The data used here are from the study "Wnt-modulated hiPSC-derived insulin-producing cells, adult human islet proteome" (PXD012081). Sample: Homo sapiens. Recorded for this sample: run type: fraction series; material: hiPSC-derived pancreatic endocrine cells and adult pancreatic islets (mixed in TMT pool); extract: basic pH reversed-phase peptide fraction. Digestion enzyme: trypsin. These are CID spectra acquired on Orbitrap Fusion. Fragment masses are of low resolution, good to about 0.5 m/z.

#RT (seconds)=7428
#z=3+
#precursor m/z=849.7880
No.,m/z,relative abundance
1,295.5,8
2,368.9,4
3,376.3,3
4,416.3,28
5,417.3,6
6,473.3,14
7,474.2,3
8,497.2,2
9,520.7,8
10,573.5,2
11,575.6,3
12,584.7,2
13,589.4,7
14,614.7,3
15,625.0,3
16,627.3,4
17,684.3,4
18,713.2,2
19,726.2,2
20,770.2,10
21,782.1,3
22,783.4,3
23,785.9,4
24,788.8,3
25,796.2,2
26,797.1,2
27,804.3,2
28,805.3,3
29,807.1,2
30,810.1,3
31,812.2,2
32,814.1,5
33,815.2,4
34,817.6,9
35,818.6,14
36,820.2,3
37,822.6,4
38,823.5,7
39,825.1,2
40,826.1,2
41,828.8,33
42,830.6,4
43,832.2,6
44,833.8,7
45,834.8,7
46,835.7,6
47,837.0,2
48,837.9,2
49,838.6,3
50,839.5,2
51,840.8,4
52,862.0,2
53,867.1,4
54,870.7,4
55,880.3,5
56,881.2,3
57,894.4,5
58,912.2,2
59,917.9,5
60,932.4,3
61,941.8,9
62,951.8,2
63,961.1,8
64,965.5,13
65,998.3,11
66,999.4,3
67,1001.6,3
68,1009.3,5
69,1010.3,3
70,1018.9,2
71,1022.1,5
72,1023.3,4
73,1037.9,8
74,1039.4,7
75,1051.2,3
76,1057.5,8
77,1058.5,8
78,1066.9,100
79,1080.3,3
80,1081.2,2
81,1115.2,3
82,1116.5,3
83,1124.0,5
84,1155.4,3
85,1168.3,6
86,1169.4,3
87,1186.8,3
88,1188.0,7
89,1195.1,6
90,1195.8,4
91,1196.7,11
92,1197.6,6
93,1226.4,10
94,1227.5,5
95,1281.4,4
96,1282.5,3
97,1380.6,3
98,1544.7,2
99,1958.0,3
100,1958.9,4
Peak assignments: y3++ 295.5, b2+ 416.3, b2+ 13C 417.3, y7++ 520.7, y3+ 589.4, b4+ 627.3, b5+ 684.3, y12++ 770.2, y16++ 961.1, y18-H2O++ 1057.5, y18++ 1066.9, b17+ 1958.9
Plausible peptides:
#1 [TMT6plex]-ADPNGPVEGTVIESFTDK[TMT6plex]GR (very strong, 99%)
Modifications: a TMT 6/10/11-plex tag on the N-terminus and a TMT 6/10/11-plex tag on K18
Molecular formula: C105[13C]8H181N27[15N]2O37
Calculated mass: 2546.3382 Da
Intensity explained: 32%
Cleavages seen: 6 of 19
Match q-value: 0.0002
Protein's organism: Homo sapiens